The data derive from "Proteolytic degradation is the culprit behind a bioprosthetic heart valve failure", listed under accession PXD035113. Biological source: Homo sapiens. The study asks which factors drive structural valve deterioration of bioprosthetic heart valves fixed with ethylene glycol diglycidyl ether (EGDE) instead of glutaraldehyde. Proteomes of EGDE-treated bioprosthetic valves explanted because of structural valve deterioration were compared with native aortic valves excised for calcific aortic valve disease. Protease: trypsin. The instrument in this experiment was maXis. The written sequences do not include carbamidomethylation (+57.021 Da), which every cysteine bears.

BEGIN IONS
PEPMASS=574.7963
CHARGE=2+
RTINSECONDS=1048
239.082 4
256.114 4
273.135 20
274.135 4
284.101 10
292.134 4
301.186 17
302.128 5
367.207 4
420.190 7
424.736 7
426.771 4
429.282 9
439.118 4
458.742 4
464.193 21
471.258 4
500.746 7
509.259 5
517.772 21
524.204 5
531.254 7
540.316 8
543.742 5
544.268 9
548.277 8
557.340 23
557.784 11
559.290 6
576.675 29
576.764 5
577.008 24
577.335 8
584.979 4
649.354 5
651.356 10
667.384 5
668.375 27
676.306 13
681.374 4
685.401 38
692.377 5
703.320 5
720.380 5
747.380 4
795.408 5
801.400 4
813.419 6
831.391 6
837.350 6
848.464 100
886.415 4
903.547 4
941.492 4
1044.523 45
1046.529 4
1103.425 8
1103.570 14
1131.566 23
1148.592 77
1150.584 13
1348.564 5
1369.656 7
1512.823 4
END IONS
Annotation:
mz,ion
273.135,a2
284.101,b2-NH3
301.186,y3
420.190,int YQQ
424.736,y7^2
429.282,y4
464.193,b3
509.259,y8-NH3^2
517.772,y8^2
540.316,y5-NH3
557.340,y5
668.375,y6-NH3
685.401,y6
848.464,y7
1148.592,prec
Top hit: NWYQQKPGK, 99%
PTMs: none
Chemical formula: C53H77N15O14
Calculated monoisotopic mass: 1147.5774 Da
Explained intensity: 50%
Bond coverage: 6 of 8
Observed mass: 1147.578 Da
Termini: one end was not made by the enzyme
Order not shown by the fragments: P7-K9